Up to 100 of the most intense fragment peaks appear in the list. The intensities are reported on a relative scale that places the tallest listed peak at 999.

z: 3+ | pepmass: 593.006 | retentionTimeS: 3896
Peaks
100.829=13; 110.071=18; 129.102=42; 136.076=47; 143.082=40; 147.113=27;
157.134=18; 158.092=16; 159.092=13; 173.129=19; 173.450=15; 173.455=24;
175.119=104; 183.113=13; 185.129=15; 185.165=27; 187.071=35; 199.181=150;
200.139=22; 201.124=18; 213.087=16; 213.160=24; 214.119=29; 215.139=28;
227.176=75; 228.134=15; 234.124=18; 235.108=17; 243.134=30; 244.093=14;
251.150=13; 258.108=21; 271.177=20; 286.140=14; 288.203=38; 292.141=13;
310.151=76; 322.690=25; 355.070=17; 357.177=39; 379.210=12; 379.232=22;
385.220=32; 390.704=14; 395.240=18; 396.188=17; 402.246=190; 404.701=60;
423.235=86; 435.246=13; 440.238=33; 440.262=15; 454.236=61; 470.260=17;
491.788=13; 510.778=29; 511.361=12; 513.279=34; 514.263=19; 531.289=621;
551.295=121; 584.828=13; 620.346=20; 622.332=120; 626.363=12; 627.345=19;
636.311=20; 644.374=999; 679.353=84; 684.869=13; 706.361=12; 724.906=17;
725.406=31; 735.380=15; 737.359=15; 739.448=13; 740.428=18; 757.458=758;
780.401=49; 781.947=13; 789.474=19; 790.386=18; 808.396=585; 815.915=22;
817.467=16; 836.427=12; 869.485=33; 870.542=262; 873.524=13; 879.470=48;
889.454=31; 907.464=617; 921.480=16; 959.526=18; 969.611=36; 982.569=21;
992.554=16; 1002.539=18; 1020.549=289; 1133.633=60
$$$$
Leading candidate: ATHLQAGEVLLLENLR
Probability: 99%
Runners-up: none found
Modifications: none
Elemental formula: C78H133N23O24
Explained intensity: 88%
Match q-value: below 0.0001
Protein match: Phosphoglycerate kinase (pgk, A0AA86DXC1)
Organism: Sulfurospirillum multivorans
Measured neutral mass: 1775.996 Da
Assigned peaks: 175.119 [y1], 288.203 [y2], 402.246 [y3], 531.289 [y4], 644.374 [y5], 322.690 [y5^2+], 757.458 [y6], 379.232 [y6^2+], 870.542 [y7], 969.611 [y8], 310.151 [b3], 423.235 [b4], 551.295 [b5], 622.332 [b6], 679.353 [b7], 808.396 [b8], 404.701 [b8^2+], 907.464 [b9], 454.236 [b9^2+], 1020.549 [b10], 510.778 [b10^2+], 1133.633 [b11], 158.092 [y1-17], 271.177 [y2-17], 385.220 [y3-17], 513.279 [y4-18], 514.263 [y4-17], 626.363 [y5-18], 627.345 [y5-17], 739.448 [y6-18], 740.428 [y6-17], 292.141 [b3-18], 790.386 [b8-18], 396.188 [b8-17^2+], 889.454 [b9-18], 1002.539 [b10-18], 395.240 [a4], 780.401 [a8], 879.470 [a9], 992.554 [a10], 185.165 [internal-VL-28], 187.071 [internal-GE], 199.181 [internal-LL-28], 200.139 [internal-NL-28], 213.160 [internal-VL], 215.139 [internal-LE-28], 227.176 [internal-LL], 228.134 [internal-NL], 243.134 [internal-LE], 244.093 [internal-EN], 251.150 [internal-HL], 258.108 [internal-AGE], 286.140 [internal-GEV], 357.177 [internal-LEN], 379.210 [internal-HLQ], 470.260 [internal-LLEN], 110.071 [H immonium]

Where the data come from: The study covers Sulfurospirillum multivorans and Sulfurospirillum cavolei NBRC 109482. Sample conditions: material: cells; extract: crude extract, short SDS gel cleanup. Cleavage enzyme: trypsin. MS2 spectra: HCD, acquired on Orbitrap Fusion.